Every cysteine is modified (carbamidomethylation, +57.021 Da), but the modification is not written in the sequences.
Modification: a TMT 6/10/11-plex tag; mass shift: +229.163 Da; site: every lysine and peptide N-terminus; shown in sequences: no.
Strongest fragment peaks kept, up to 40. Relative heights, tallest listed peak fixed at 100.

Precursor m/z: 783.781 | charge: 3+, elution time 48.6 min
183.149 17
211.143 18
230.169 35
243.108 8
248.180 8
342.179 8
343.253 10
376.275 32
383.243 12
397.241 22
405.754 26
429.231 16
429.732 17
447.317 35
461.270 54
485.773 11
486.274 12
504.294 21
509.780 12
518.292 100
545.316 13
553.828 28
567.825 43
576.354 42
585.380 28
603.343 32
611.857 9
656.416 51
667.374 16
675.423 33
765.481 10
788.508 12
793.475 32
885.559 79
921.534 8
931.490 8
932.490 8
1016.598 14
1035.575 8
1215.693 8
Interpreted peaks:
  376.28 y1 +K
  576.35 y3 +EA
  675.42 y4 +V
  788.51 y5 +L
  885.56 y6 +P
  1016.60 y7 +M
  1215.69 y9 +AQ
  343.25 b1 +I
  585.38 b3 +LE
  656.42 b4 +A
  793.48 b5 +H
  397.24 b5(2+)
  921.53 b6 +Q
  461.27 b6(2+)
  1035.58 b7 +N
  518.29 b7(2+)
  567.83 b8(2+) +V
  603.34 b9(2+) +A
  667.37 b10(2+) +Q
  509.78 b7-NH3(2+)
  765.48 a5
  183.15 internal PL-CO
  211.14 internal PL
  243.11 internal QN
  342.18 internal QNV
  230.17 cleaved tag
ID: ILEAHQNVAQMPLVEAK (confidence 0.99)
Mods: only the fixed ones
Calculated mass: 2348.3292 Da
Intensity explained: 77%
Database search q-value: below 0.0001
From protein: Fermitin family homolog 1 (FERMT1, Q9BQL6)
Location: 536-552
Neutral mass: 2348.321 Da

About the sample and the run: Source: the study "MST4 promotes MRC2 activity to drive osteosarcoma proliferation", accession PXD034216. Source species: Homo sapiens. Conditions of this sample: strain: SaOS-2; material: osteosarcoma cells; tmt mix: MST4 overexpression and empty vector control, three replicates each. The digest was prepared with trypsin. Instrument: Orbitrap Fusion (fragmentation by HCD).